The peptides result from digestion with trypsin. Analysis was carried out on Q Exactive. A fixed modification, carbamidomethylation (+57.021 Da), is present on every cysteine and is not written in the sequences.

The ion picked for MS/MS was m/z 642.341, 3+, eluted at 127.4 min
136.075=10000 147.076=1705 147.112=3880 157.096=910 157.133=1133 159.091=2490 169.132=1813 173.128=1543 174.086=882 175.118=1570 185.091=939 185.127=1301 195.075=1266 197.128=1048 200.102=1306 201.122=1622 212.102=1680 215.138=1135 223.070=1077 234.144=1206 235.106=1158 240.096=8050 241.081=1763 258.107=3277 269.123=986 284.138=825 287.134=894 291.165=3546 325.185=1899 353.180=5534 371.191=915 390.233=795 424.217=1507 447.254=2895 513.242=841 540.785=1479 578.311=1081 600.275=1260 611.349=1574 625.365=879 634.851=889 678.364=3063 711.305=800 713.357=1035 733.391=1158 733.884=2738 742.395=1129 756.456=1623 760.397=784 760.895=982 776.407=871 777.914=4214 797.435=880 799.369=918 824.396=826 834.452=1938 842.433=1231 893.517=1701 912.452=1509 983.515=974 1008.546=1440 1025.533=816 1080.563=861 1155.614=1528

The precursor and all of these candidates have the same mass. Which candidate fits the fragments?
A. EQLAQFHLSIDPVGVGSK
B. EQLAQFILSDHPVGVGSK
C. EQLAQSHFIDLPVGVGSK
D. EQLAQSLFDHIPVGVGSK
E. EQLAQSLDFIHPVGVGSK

D
The b and y ions that match come to 11 for A, 11 for B, 13 for C, 17 for D and 15 for E.

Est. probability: 0.99
Marked peaks: 147.11 y1, 157.10 internal-VG, 157.13 internal-LA-CO, 169.13 internal-PV-CO, 173.13 internal-SL-CO, 185.13 internal-LA, 197.13 internal-PV, 200.10 internal-AQ, 201.12 internal-SL, 234.14 y2, 240.10 b2-H2O, 241.08 b2-NH3, 258.11 b2, 269.12 internal-AQS-H2O, 287.13 internal-AQS, 291.17 y3, 353.18 b3-H2O, 371.19 b3, 390.23 y4, 424.22 b4-H2O, 447.25 y5, 513.24 internal-LFDH, 578.31 y11^2, 625.37 y7-H2O, 634.85 y12^2, 678.36 y13^2, 733.39 y14-H2O^2, 733.88 y14-NH3^2, 742.40 y14^2, 756.46 y8, 777.91 y15^2, 834.45 y16^2, 893.52 y9, 1008.55 y10, 1155.61 y11